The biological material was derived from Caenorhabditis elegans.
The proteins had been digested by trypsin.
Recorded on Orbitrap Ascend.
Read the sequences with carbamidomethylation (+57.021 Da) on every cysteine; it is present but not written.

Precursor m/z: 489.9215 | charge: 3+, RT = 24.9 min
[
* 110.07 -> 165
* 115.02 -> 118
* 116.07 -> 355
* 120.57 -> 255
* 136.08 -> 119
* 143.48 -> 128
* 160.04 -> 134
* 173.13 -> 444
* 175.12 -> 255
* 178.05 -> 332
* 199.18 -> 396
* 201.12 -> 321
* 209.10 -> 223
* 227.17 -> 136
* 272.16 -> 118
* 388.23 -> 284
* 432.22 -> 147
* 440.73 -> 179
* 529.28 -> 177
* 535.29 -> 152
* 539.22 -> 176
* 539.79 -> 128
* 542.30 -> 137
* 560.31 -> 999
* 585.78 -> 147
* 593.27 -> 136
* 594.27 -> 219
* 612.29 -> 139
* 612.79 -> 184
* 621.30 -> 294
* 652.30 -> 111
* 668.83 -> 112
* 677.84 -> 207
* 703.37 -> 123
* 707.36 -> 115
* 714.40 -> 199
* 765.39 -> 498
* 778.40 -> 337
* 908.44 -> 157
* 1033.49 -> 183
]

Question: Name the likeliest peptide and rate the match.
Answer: LLAHTNDE[Methyl]ATNVR (0.90)

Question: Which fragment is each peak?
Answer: 175.12 is y1 +R, 388.23 is y3 +NV, 560.31 is y5 +AT, 703.37 is y6 +E[Methyl], 1033.49 is y9 +TND, 585.78 is y10 2+ +H, 621.30 is y11 2+ +A, 677.84 is y12 2+ +L, 227.17 is b2 +LL, 765.39 is b7, 908.44 is b8 +E[Methyl], 542.30 is y5-H2O, 612.29 is y11-H2O 2+, 612.79 is y11-NH3 2+, 668.83 is y12-H2O 2+, 199.18 is a2, 209.10 is int AH, 110.07 is immonium H

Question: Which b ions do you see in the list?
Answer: b2, b7 and b8.